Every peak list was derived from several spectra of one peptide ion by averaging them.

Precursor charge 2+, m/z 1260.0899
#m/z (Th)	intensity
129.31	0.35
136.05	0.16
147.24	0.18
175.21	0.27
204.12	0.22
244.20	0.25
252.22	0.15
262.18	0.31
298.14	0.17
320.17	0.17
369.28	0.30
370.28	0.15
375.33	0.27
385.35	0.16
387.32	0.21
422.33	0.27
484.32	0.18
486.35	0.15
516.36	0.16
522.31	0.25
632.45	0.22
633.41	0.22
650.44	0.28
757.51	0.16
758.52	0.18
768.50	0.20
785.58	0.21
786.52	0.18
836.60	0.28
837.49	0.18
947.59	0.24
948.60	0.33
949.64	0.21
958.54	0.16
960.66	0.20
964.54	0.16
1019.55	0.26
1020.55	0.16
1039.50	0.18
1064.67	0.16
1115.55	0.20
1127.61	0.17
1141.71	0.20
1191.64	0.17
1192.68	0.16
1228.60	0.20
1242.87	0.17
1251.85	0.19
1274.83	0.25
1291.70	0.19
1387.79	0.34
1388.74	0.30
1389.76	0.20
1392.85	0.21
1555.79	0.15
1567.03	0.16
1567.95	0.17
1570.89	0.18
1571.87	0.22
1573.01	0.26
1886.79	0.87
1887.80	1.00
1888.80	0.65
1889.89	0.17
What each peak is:
* 129.31 = y1-H2O
* 136.05 = Y immonium
* 147.24 = y1
* 244.20 = y2-H2O
* 262.18 = y2
* 320.17 = b3
* 375.33 = y3
* 516.36 = b5-H2O
* 522.31 = y4
* 632.45 = b6-NH3 or y5-H2O
* 650.44 = y5
* 758.52 = a7
* 768.50 = b7-H2O
* 836.60 = y7
* 837.49 = y7 iso1
* 947.59 = y8-NH3
* 964.54 = y8
* 1127.61 = y9
* 1228.60 = y10
* 1291.70 = b12
* 1392.85 = b13
* 1555.79 = b14
* 1570.89 = y14
* 1571.87 = y14 iso1
Sequences that fit:
  TAFTIN[Deamidated]HYAGDVTYQADQFLDK (0.99)
Formula: C114H163N27O38 | Calculated mass: 2518.1652 Da | Bond coverage: 11 of 21

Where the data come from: Species of origin: Zea mays. The spectra were recorded with HCD fragmentation. Low-resolution MS/MS; allow 0.5 m/z on fragment masses.